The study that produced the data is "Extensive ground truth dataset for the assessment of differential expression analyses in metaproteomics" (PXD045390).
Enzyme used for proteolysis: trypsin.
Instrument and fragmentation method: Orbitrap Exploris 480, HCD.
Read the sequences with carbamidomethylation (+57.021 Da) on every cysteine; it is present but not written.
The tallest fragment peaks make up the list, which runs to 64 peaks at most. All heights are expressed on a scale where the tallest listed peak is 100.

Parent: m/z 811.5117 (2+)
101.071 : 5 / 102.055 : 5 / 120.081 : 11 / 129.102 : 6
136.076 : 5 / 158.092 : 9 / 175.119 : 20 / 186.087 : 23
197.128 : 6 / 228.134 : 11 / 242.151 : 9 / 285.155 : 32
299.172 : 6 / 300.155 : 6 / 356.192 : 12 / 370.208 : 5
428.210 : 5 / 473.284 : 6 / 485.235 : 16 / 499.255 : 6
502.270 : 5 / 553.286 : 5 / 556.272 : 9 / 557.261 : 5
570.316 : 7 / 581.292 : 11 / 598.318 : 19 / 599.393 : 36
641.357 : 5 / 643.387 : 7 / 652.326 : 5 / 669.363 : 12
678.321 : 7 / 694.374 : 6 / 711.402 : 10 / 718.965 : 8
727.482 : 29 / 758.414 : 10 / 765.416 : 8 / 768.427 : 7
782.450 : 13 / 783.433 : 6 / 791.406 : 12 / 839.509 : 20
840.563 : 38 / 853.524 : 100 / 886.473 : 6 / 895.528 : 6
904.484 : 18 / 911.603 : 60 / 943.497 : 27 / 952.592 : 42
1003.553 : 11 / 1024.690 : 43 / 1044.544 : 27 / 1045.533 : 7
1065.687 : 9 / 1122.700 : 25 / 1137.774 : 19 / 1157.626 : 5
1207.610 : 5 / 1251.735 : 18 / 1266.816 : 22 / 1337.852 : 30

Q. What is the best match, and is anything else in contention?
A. NAVAELLALKPTIIR
Confidence: 90%

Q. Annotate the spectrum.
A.
911.60: y8
1024.69: y9
840.56: y7
599.39: y5
285.16: b3
1337.85: y12
727.48: y6
186.09: b2
1266.82: y11
175.12: y1
1137.77: y10
598.32: b6
485.24: b5
782.45: b8
356.19: b4
581.29: b6-NH3
711.40: b7
242.15: internal AVA
158.09: a2
718.97: y13++
765.42: b8-NH3
300.16: internal VAE
694.37: b7-NH3
895.53: b9
102.06: imm(E)
Probable second peptide in the scan: SNPHEILLVADSLTGQDAVNLAR [z=3] - y4 473.28, y6 643.39, b6 678.32, y7 758.41, b7 791.41, y8 886.47, b8 904.48, y9 943.50, b9 1003.55, y10 1044.54, y11 1157.63